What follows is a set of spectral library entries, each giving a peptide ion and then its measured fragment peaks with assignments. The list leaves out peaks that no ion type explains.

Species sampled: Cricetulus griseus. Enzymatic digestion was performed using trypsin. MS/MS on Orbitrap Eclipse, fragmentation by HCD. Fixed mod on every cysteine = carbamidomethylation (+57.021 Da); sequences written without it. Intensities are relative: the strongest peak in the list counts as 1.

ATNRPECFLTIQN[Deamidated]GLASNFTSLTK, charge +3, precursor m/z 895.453
  picco 488.719: 0.195 = b(8)++
  picco 545.263: 0.177 = b(9)++
  picco 549.323: 0.130 = y(5)
  picco 586.780: 0.518 = b(10)-H2O++
  picco 595.786: 0.392 = b(10)++
  picco 682.347: 0.207 = y(13)-H2O++
  picco 691.352: 0.170 = y(13)++
  picco 810.437: 0.116 = y(7)
  picco 829.367: 0.133 = b(7)
  picco 897.469: 0.442 = y(8)
  picco 968.506: 0.609 = y(9)
  picco 976.433: 0.320 = b(8)
  picco 1061.522: 0.125 = a(9)
  picco 1081.591: 0.203 = y(10)
  picco 1089.516: 0.536 = b(9)
  picco 1138.612: 0.286 = y(11)
  picco 1172.553: 0.509 = b(10)-H2O
  picco 1190.565: 0.517 = b(10)
  picco 1253.639: 1.000 = y(12)
  picco 1275.647: 0.219 = a(11)
  picco 1303.648: 0.470 = b(11)
  picco 1363.687: 0.143 = y(13)-H2O
  picco 1364.675: 0.506 = y(13)-NH3
  picco 1381.697: 0.429 = y(13)
  picco 1431.697: 0.144 = b(12)
Match probability: 99%

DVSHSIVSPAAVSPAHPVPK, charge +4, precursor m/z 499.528
  picco 169.097: 0.383 = internal-PA
  picco 171.113: 0.414 = internal-AV
  picco 187.108: 0.417 = a(2)
  picco 201.124: 0.206 = internal-SI
  picco 240.135: 0.356 = internal-PAA
  picco 244.166: 0.971 = y(2)
  picco 373.222: 0.473 = y(7)++
  picco 390.894: 1.000 = y(12)+++
  picco 416.738: 0.661 = y(8)++
  picco 440.288: 0.532 = y(4)
  picco 501.791: 0.291 = y(10)++
  picco 508.216: 0.220 = b(5)-H2O
  picco 526.227: 0.575 = b(5)
  picco 537.310: 0.275 = y(11)++
  picco 585.837: 0.354 = y(12)++
  picco 611.317: 0.256 = a(6)
  picco 621.301: 0.644 = b(6)-H2O
  picco 639.311: 0.683 = b(6)
  picco 738.380: 0.709 = b(7)
  picco 745.437: 0.805 = y(7)
  picco 807.401: 0.692 = b(8)-H2O
  picco 825.412: 0.451 = b(8)
  picco 832.469: 0.851 = y(8)
  picco 931.537: 0.273 = y(9)
  picco 1002.575: 0.221 = y(10)
Match probability: 90%